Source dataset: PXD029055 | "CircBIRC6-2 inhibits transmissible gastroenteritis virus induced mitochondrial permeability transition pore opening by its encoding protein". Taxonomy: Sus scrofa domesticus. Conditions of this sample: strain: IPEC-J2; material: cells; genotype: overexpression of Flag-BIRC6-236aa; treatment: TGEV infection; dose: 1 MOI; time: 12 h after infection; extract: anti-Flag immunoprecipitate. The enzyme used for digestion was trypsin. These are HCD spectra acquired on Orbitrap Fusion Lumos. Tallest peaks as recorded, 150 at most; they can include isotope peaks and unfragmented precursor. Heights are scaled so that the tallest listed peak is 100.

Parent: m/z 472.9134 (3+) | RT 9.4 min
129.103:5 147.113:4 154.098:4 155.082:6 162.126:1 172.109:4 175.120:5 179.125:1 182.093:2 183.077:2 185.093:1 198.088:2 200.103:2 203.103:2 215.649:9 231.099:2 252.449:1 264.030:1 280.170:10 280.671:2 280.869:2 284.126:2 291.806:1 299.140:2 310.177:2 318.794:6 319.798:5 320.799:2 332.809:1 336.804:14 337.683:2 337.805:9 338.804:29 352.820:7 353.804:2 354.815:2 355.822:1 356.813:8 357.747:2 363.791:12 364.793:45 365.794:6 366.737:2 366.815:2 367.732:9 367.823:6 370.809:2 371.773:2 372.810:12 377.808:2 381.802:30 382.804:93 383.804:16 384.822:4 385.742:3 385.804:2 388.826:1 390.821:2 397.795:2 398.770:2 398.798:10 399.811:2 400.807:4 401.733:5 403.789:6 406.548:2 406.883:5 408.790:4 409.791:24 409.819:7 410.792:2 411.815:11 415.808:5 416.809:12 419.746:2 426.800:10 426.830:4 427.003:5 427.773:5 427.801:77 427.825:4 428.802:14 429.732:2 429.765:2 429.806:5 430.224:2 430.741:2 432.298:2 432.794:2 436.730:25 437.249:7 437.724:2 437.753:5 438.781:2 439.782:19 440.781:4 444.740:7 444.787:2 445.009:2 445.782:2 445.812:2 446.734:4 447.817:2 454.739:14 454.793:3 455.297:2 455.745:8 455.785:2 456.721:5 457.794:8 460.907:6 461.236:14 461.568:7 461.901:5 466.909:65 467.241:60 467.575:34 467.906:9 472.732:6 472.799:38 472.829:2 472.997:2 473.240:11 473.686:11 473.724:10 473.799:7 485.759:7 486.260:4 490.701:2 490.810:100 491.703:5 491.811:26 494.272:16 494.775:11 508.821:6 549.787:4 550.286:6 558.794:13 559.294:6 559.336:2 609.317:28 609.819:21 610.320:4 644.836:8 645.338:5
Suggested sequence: QATENAKDEVRR
Posterior probability: 99%
Modifications: none
Calculated mass: 1415.7117 Da
Precursor mass error: +4.7 ppm
Intensity explained: 27%
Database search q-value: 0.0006
Order not shown by the fragments: V10-R11
Interpreted peaks: 175.120 y1 | 215.649 y3++ | 559.336 y4 | 280.170 y4++ | 337.683 y5++ | 401.733 y6++ | 437.249 y7++ | 494.272 y8++ | 558.794 y9++ | 609.317 y10++ | 406.548 y10+++ | 644.836 y11++ | 430.224 y11+++ | 200.103 b2 | 485.759 y8-NH3++ | 549.787 y9-H2O++ | 550.286 y9-NH3++ | 182.093 b2-H2O | 183.077 b2-NH3 | 284.126 b3-NH3 | 172.109 a2 | 466.909 parent-H2O+++ | 280.671 y4++ isotope | 437.753 y7++ isotope | 467.241 parent-H2O+++ isotope | 467.575 parent-H2O+++ 2nd isotope | 467.906 parent-H2O+++ 3rd isotope | 486.260 y8-NH3++ isotope | 494.775 y8++ isotope | 559.294 y9++ isotope | 609.819 y10++ isotope | 610.320 y10++ 2nd isotope | 645.338 y11++ isotope